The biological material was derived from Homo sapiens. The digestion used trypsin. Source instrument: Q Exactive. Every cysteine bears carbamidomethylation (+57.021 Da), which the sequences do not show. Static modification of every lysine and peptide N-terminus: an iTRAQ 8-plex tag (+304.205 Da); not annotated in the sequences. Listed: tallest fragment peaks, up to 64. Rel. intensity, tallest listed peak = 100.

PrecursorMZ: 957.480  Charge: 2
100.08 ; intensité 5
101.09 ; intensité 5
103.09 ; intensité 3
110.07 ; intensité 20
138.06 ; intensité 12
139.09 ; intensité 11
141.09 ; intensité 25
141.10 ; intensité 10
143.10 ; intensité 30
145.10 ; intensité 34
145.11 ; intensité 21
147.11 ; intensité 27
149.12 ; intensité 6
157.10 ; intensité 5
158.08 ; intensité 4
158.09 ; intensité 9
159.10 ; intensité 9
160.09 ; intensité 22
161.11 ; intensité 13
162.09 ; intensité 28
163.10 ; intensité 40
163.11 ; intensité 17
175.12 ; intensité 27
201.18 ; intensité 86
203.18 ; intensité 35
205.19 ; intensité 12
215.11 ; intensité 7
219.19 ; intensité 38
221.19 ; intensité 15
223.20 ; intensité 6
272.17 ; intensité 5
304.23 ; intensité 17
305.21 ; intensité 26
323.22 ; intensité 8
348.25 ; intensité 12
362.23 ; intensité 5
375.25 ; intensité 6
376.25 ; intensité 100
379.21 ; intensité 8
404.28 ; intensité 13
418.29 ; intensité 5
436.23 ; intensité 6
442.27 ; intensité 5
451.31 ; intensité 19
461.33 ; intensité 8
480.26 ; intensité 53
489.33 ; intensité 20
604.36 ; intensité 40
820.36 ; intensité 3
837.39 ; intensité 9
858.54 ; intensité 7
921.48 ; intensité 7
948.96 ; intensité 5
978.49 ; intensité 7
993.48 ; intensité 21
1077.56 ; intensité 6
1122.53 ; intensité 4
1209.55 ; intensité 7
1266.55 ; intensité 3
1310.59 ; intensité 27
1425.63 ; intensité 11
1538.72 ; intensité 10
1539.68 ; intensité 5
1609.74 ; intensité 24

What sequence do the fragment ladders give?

The neutral mass of the precursor (m/z 957.480, 2+) is 1912.945 Da.

y series, read from the C-terminus, beginning at water plus a proton (19.018):
y1 175.12: +156.10 = R
y3 379.21: +204.09 = maybe F + G; order not shown
y4 480.26: +101.05 = T
y ion 837.39: +357.13 = a gap that this step does not resolve
y ion 993.48: +156.09 = maybe R, or G + V; order not shown
y ion 1122.53: +129.05 = E
y ion 1209.55: +87.02 = S
y ion 1310.59: +101.04 = T
y ion 1425.63: +115.04 = D
y ion 1538.72: +113.09 = L/I
From the last y ion up to MH+: 375.23 = A with the terminal +304.21

From a start of one proton (1.007), the b ions read from the N-terminal end:
b1 376.25: +375.24 = A with the terminal +304.21
b2 489.33: +113.08 = L/I
b3 604.36: +115.03 = D
b ion 921.48: +317.12 = maybe M + W; order not shown
b ion 978.49: +57.01 = G
b ion 1077.56: +99.07 = V

Combined: ALDTSEGV[357.13 Da]T[204.09 Da]R. These steps give only the mass of each gap. Any L could be I.

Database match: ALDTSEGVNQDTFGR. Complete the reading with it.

NQD accounts for the 357.13 gap (calc. 357.128).
FG accounts for the 204.09 gap (calc. 204.090).
Calculated mass 1912.943 Da; observed 1912.945 Da.

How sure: firm
Fragment assignments: 376.25 [b1], 480.26 [y4], 604.36 [b3], 175.12 [y1], 1310.59 [y12], 993.48 [y9], 489.33 [b2], 348.25 [a1], 1425.63 [y13], 1538.72 [y14], 837.39 [y7], 158.09 [y1-NH3], 379.21 [y3], 461.33 [a2], 978.49 [b7], 921.48 [b6], 215.11 [y2-NH3], 1209.55 [y11], 1077.56 [b8], 948.96 [p-NH3^2+], 1122.53 [y10], 820.36 [y7-NH3]